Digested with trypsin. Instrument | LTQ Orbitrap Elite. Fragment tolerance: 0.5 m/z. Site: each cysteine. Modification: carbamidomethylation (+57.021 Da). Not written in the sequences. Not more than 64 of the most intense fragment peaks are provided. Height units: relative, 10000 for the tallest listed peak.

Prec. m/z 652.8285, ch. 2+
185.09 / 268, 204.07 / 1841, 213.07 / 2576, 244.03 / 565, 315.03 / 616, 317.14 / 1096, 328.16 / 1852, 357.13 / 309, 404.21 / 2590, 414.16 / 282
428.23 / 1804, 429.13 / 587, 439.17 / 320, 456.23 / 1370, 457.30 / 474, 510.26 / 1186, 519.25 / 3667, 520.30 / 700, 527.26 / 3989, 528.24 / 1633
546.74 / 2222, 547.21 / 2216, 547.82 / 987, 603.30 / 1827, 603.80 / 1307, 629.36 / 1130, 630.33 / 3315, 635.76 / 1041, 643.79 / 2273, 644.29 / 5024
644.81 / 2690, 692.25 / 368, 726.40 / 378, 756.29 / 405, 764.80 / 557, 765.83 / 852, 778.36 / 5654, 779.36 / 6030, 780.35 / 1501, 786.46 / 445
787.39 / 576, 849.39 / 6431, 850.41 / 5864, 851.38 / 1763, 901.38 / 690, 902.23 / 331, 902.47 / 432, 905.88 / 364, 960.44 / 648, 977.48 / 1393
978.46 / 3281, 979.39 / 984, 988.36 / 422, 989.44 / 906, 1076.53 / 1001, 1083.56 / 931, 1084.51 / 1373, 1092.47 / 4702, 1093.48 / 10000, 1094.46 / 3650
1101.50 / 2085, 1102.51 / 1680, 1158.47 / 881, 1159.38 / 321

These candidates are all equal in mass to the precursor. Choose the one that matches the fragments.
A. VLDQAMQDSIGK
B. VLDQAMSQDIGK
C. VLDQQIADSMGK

Option A. Totals of matched b and y ions: 19 for A, 15 for B and 11 for C.

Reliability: confident
Interpreted peaks: y2 at 204.07, y3 at 317.14, y4 at 404.21, y5 at 519.25, y7 at 778.36, y8 at 849.39, y9 at 977.48, y10 at 1092.47, y10++ at 546.74, y11++ at 603.30, b2 at 213.07, b3 at 328.16, b4 at 456.23, b5 at 527.26, b7 at 786.46, b8 at 901.38, b9 at 988.36, b10 at 1101.50, b11 at 1158.47, y6-H2O at 629.36, b4-NH3 at 439.17, b5-NH3 at 510.26, b10-H2O at 1083.56, b10-NH3 at 1084.51, a2 at 185.09, a4 at 428.23, y6-NH3 or a6 at 630.33, prec-H2O++ at 644.29, b4 isotope at 457.30, y5 isotope at 520.30, b5 isotope at 528.24, b8 isotope at 902.23, b10 isotope at 1102.51, b11 isotope at 1159.38